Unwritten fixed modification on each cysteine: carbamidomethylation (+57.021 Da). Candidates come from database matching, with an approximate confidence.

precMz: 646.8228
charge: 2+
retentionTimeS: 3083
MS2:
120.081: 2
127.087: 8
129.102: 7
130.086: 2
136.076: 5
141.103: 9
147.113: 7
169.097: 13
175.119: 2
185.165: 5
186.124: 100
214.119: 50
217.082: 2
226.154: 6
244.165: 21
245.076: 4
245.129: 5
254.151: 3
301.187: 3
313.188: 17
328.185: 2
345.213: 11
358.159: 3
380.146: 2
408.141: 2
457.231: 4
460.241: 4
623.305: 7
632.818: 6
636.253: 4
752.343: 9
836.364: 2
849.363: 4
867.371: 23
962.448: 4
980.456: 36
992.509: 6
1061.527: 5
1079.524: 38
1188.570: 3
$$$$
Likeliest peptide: NVVLDEYDTPK
Certainty: confident
Could also be: none found
Chemical formula: C57H89N13O21; Mass error: +1.1 ppm; Explained intensity: 83%; Bonds covered: 9 of 10; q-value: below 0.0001; Protein: RuBisCO large subunit-binding protein subunit alpha, chloroplastic (LOC101265242, A0A3Q7H376); Protein positions: 116-126; Organism: Solanum lycopersicum; Observed mass: 1291.631 Da; Order not shown by the fragments: N1-V2
Annotation: a2 186.124; b2 214.119; y9 1079.524; y8 980.456; y7 867.371; y2 244.165; b3 313.188; y3 345.213; y6 752.343; y1-18 129.102; y1 147.113; y5 623.305; y2-18 226.154; immonium Y 136.076; internal DE 245.076; y7-18 849.363; y4 460.241; internal VLDE 457.231; y8-18 962.448; internal LDE 358.159; y3-17 328.185; internal DT 217.082; internal DEY 408.141; internal YDT 380.146; y1-17 130.086

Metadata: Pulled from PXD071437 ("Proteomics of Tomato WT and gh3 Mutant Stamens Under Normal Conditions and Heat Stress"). Origin (species): Solanum lycopersicum. Recorded for this sample: strain: Micro-Tom; material: stamens from 10 mm floral buds. Peptides were generated by digestion with trypsin. Acquisition instrument: Q Exactive.